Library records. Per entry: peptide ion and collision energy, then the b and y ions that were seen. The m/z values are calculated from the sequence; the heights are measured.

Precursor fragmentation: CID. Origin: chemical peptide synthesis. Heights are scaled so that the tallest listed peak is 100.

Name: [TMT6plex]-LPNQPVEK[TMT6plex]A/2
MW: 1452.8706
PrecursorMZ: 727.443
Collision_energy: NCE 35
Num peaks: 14
343.254 45 b1+
440.307 1 b2+
447.313 14 y2+
554.350 4 b3+
556.319 15 y8++
576.355 8 y3+
675.424 3 y4+
682.409 33 b4+
772.477 45 y5+
878.530 4 b6+
900.535 4 y6+
1007.572 9 b7+
1014.578 3 y7+
1111.631 100 y8+

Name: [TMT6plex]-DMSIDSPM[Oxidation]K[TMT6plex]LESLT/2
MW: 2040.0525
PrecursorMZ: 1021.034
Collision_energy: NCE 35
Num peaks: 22
345.197 8 b1+
476.238 4 b2+
563.270 8 b3+
676.354 7 b4+
740.383 5 b9++
783.418 2 y12++
791.381 100 b5+
796.925 6 b10++
861.446 16 b11++
878.413 12 b6+
904.962 15 b12++
919.566 4 y6+
961.504 23 b13++
975.465 1 b7+
1066.602 1 y7+
1122.501 1 b8+
1163.654 6 y8+
1250.686 43 y9+
1365.713 5 y10+
1478.797 1 y11+
1565.829 2 y12+
1696.870 3 y13+

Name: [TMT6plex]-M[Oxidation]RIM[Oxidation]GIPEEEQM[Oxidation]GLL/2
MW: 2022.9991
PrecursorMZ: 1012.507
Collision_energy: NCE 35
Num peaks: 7
788.389 20 b11++
861.907 20 b12++
890.417 20 b13++
946.960 80 b14++
963.532 100 b6+
964.429 40 y8+
1061.482 100 y9+

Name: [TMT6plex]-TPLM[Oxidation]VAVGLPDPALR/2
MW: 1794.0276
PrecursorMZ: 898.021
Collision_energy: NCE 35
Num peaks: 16
331.218 6 b1+
456.293 100 y4+
541.355 2 b3+
668.373 6 y6+
688.390 2 b4+
787.459 4 b5+
838.478 12 y8+
858.496 4 b6+
937.547 4 y9+
957.564 8 b7+
1008.584 6 y10+
1014.586 4 b8+
1107.652 4 y11+
1127.670 14 b9+
1339.749 57 b11+
1464.824 12 y14+

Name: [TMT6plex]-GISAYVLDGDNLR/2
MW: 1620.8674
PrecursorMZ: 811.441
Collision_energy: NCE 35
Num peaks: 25
287.192 6 b1+
288.203 3 y2+
345.164 1 y6++
400.276 11 b2+
401.706 2 y7++
402.246 38 y3+
487.308 10 b3+
532.772 1 y9++
558.345 16 b4+
574.294 95 y5+
689.321 7 y6+
721.408 32 b5+
802.405 13 y7+
820.477 23 b6+
901.474 9 y8+
933.561 15 b7+
1048.588 100 b8+
1064.537 10 y9+
1105.609 2 b9+
1135.574 6 y10+
1220.636 29 b10+
1222.606 17 y11+
1334.679 6 b11+
1335.690 6 y12+
1447.763 7 b12+

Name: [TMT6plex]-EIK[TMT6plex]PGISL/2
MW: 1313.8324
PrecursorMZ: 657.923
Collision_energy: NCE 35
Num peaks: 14
332.218 1 y3+
359.213 22 b1+
463.807 3 b4++
472.297 14 b2+
478.821 3 y7++
486.292 19 y5+
492.318 46 b5++
548.860 100 b6++
592.376 38 b7++
829.555 37 b3+
843.550 18 y6+
956.634 15 y7+
983.629 1 b5+
1096.713 2 b6+

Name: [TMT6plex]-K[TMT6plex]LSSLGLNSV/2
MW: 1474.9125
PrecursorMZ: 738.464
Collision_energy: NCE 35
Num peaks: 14
494.334 14 b5++
522.845 34 b6++
579.387 43 b7++
587.428 8 b1+
636.408 100 b8++
679.924 46 b9++
689.383 18 y7+
700.512 5 b2+
787.544 4 b3+
874.576 5 b4+
987.660 10 b5+
1044.682 6 b6+
1157.766 11 b7+
1271.809 1 b8+

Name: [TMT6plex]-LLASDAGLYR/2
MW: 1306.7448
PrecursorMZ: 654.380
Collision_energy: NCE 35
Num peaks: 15
343.254 13 b1+
456.338 11 b2+
508.288 2 y4+
527.375 8 b3+
579.325 100 y5+
614.407 3 b4+
694.352 2 y6+
729.434 85 b5+
781.384 6 y7+
800.472 3 b6+
852.421 14 y8+
857.493 11 b7+
965.505 20 y9+
970.577 13 b8+
1133.640 6 b9+

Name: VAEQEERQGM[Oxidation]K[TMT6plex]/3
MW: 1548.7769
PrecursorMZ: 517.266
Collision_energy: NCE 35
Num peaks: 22
171.113 8 b2+
262.159 2 y2++
290.670 5 y3++
300.155 6 b3+
354.699 3 y4++
376.276 13 y1+
421.704 3 b7++
428.214 6 b4+
432.750 28 y5++
485.733 18 b8++
497.271 51 y6++
523.311 2 y2+
557.257 6 b5+
561.792 53 y7++
580.333 8 y3+
587.761 9 b10++
625.822 59 y8++
686.299 3 b6+
690.343 100 y9++
708.391 4 y4+
725.862 38 y10++
842.400 2 b7+

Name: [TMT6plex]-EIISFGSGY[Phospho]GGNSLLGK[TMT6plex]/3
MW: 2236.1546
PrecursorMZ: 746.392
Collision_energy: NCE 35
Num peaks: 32
330.236 1 y4++
359.213 2 b1+
373.752 2 y5++
376.276 18 y1+
430.774 2 y6++
433.297 100 y2+
459.285 2 y7++
472.297 6 b2+
487.795 5 y8++
546.381 75 y3+
585.381 34 b3+
609.310 4 y9++
637.821 6 y10++
659.465 17 y4+
672.413 14 b4+
681.337 7 y11++
709.848 14 y12++
783.382 4 y13++
819.481 19 b5+
826.898 4 y14++
860.540 3 y6+
876.503 6 b6+
883.440 2 y15++
917.562 2 y7+
939.982 1 y16++
963.535 7 b7+
974.583 4 y8+
1020.556 5 b8+
1263.586 9 b9+
1320.607 2 b10+
1377.629 2 b11+
1491.672 2 b12+

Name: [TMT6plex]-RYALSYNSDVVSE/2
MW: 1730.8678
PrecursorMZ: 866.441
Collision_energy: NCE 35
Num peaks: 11
549.335 10 b2+
592.817 10 b8++
733.456 20 b4+
749.331 100 y7+
792.915 45 b12++
820.488 5 b5+
983.551 10 b6+
1097.594 10 b7+
1299.653 15 b9+
1398.721 25 b10+
1497.790 10 b11+

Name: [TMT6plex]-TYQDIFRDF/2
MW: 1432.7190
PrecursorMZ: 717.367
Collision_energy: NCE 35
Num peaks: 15
281.113 1 y2+
331.218 7 b1+
437.214 2 y3+
494.281 5 b2+
577.314 17 b7++
584.283 4 y4+
622.340 9 b3+
634.827 50 b8++
697.367 79 y5+
737.367 100 b4+
812.394 4 y6+
850.451 22 b5+
940.452 4 y7+
997.519 11 b6+
1103.516 9 y8+

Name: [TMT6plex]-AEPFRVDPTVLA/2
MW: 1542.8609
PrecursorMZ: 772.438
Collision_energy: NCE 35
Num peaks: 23
301.207 5 b1+
302.207 1 y3+
403.255 1 y4+
430.250 18 b2+
465.274 2 b6++
500.308 6 y5+
522.787 100 b7++
527.303 3 b3+
557.816 1 y10++
571.314 2 b8++
615.335 8 y6+
621.838 12 b9++
671.372 45 b10++
674.371 4 b4+
714.403 18 y7+
727.914 55 b11++
830.472 1 b5+
929.541 1 b6+
1044.568 25 b7+
1114.625 13 y10+
1242.668 2 b9+
1243.668 4 y11+
1341.736 3 b10+

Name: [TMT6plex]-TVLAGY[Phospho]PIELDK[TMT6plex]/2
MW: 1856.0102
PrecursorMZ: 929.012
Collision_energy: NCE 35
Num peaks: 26
331.218 20 b1+
376.276 100 y1+
430.286 47 b2+
472.287 1 y6++
491.303 18 y2+
543.370 77 b3+
604.387 46 y3+
614.407 60 b4+
657.831 3 y9++
671.429 19 b5+
714.373 1 y10++
733.429 15 y4+
763.907 1 y11++
846.513 3 y5+
914.459 49 b6+
943.566 79 y6+
1011.511 3 b7+
1124.595 10 b8+
1186.596 12 y7+
1243.617 69 y8+
1253.638 28 b9+
1314.654 68 y9+
1366.722 13 b10+
1427.739 29 y10+
1481.749 67 b11+
1526.807 12 y11+